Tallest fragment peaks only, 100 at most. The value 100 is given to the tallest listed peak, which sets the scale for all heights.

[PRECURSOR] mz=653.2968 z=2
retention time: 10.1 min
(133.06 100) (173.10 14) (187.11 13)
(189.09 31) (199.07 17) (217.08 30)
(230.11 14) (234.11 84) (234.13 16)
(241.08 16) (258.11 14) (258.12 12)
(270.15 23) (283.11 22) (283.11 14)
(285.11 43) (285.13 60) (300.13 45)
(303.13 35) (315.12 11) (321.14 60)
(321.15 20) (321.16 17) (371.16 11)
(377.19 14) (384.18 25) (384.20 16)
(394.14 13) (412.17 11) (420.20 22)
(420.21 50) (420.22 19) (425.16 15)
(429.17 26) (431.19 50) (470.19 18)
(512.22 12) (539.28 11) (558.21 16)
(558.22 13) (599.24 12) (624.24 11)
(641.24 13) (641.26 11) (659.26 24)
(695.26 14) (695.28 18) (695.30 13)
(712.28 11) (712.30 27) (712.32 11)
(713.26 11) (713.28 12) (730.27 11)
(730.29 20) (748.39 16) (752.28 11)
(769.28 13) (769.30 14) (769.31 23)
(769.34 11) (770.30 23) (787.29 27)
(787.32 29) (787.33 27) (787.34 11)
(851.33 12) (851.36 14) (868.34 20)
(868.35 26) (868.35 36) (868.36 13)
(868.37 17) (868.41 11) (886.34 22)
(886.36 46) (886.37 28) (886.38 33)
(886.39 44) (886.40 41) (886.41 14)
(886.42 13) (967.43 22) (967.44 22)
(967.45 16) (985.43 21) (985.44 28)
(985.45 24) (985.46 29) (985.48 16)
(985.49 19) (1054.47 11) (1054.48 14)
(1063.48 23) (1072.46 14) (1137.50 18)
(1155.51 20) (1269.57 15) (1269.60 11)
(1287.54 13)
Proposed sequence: NGQEETAGVVSTN (almost certain)
Mods: none
Formula: C51H84N16O24
Monoisotopic mass: 1304.5844 Da
Precursor mass error: -4.1 ppm
Matched intensity: 37%
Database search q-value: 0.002
Organism: Homo sapiens
Neutral mass: 1304.579 Da
Peaks accounted for: 133.06: y1+ | 217.08: y2-NH3+ | 230.11: internal TAG | 234.11: y2+ | 283.11: b3-NH3+ | 300.13: b3+ | 303.13: y3-H2O+ | 315.12: internal GQE | 321.14: y3+ | 420.21: y4+ | 429.17: b4+ | 558.21: b5+ | 641.26: b6-H2O+ | 659.26: b6+ | 712.30: b7-H2O+ | 713.28: b7-NH3+ | 730.29: b7+ | 748.39: y8+ | 769.31: b8-H2O+ | 770.30: b8-NH3+ | 787.33: b8+ | 868.37: b9-H2O+ | 886.39: b9+ | 967.45: b10-H2O+ | 985.45: b10+ | 1054.48: b11-H2O+ | 1072.46: b11+ | 1155.51: b12-H2O+

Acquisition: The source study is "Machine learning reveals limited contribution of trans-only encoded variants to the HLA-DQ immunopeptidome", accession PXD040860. The sample was obtained from Homo sapiens. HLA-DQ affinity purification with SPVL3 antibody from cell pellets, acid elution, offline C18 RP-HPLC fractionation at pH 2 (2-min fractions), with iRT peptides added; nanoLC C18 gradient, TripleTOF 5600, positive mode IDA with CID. Experimental condition: run type: fraction series; strain: IHW09090; material: HLA-homozygous B lymphoblastoid cells; medium: RPMI with 15% fetal bovine serum and sodium pyruvate; extract: HLA-DQ-bound peptides (SPVL3 antibody affinity eluate); fraction: RP-HPLC fraction 15. Digestion: none; peptides measured without protease treatment. The spectra were recorded on TripleTOF 5600.